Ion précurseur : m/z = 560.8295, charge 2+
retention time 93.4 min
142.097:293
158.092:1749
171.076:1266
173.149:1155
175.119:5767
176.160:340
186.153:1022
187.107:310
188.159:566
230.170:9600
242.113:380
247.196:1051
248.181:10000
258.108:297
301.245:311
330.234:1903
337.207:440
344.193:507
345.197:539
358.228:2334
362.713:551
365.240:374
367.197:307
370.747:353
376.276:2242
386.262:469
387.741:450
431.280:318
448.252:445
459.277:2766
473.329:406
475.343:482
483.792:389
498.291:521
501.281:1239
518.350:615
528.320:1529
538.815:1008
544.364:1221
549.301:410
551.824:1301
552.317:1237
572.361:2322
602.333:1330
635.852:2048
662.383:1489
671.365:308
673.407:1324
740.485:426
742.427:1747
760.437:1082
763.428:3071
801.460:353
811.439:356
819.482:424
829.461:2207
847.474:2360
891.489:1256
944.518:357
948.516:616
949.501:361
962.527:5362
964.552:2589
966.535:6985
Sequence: [TMT6plex]-QTLTSSVR
Match confidence: 99%
Also possible: none found
Explained intensity: 47% | Bonds covered: 7 of 7 | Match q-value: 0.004 | Source protein: NADPH--cytochrome P450 reductase (POR, P16435) | Protein positions: 58-65 | Organism: Homo sapiens | Specificity: one end was not made by the enzyme | Stretches of unproven order: none
Fragment matches:
- 175.12: y1
- 448.25: y4
- 549.30: y5
- 662.38: y6
- 763.43: y7
- 358.23: b1
- 459.28: b2
- 572.36: b3
- 673.41: b4
- 760.44: b5
- 847.47: b6
- 158.09: y1-NH3
- 344.19: y3-NH3
- 742.43: b5-H2O
- 829.46: b6-H2O
- 330.23: a1
- 431.28: a2
- 544.36: a3
- 819.48: a6
- 551.82: precursor-H2O++
- 552.32: precursor-NH3++
- 230.17: whole tag

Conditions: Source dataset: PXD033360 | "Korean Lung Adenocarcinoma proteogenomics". organism=Homo sapiens. The sample: material: lung tissue; clinical group: never-smoker lung adenocarcinoma without EGFR or ALK alteration; extract: tryptic peptides, high-pH reversed-phase fraction, global proteome; fraction: 15. Enzymatic digestion was performed using trypsin. Recorded with HCD fragmentation (instrument: Q Exactive).